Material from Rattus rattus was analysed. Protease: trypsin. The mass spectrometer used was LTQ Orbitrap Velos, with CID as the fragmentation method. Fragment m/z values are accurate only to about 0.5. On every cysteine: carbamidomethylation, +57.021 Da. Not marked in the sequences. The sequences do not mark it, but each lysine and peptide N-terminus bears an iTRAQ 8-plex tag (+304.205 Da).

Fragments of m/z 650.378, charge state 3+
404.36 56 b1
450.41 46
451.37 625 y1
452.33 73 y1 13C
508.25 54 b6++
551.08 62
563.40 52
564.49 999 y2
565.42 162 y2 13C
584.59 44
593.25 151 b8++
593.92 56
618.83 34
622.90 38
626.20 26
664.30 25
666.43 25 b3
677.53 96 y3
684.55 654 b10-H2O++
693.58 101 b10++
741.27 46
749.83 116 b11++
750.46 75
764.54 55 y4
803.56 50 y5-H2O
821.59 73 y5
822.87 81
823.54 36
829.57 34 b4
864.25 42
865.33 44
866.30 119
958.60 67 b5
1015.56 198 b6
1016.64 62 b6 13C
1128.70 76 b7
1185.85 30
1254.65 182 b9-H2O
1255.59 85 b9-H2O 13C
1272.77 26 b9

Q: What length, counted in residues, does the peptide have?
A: Residues: 12.

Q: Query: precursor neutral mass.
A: M = (m/z − 1.00728) × 3 = 1948.112 Da.

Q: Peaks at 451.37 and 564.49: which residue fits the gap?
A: The match is leucine or isoleucine (L/I): gap 113.12, residue mass 113.08.

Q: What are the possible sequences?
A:
1. VFDYEGLGSLLK (secure)

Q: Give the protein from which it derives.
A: Dedicator of cytokinesis 5 (Dock5, A0A8I5ZK89, Rattus norvegicus), residues 1332 to 1343.

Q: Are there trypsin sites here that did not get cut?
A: No, none.